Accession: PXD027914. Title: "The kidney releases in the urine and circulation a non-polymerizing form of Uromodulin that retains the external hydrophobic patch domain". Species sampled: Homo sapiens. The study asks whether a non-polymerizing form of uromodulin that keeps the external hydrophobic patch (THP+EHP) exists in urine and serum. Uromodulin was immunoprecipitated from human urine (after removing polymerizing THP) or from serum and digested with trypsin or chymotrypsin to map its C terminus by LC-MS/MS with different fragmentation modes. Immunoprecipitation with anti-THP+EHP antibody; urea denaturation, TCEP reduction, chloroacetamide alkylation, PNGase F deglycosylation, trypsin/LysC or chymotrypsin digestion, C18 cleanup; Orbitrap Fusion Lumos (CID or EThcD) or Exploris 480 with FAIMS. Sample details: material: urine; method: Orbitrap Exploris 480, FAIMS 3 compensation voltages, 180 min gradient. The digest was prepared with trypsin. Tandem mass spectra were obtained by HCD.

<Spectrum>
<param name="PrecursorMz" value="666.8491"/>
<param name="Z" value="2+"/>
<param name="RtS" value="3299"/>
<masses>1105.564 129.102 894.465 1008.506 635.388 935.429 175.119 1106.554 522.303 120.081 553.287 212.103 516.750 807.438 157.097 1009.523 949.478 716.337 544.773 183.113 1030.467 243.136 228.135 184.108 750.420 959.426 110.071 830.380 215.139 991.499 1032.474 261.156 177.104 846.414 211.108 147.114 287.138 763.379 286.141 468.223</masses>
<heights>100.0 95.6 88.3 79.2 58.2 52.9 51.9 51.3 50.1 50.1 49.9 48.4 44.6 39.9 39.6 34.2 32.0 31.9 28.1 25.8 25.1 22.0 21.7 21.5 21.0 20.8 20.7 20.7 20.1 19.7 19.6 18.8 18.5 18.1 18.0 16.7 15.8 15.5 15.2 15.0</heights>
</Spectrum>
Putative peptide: INPNSGDIYALR
Chance of being right: 0.99
Alternatives: n/a
Formula: C58H93N17O19; Explained intensity: 50%; Protein: Protocadherin-19 (PCDH19, Q8TAB3); Residues: 508-519
Ions assigned: 175.119 = y1 | 184.108 = NP-CO internal | 211.108 = b2-NH3 | 212.103 = NP internal | 228.135 = b2 | 286.141 = GDI internal | 522.303 = y4 | 544.773 = y10-NH3++ | 553.287 = y10++ | 635.388 = y5 | 750.420 = y6 | 807.438 = y7 | 894.465 = y8 | 991.499 = y9-NH3 | 1008.506 = y9 | 1105.564 = y10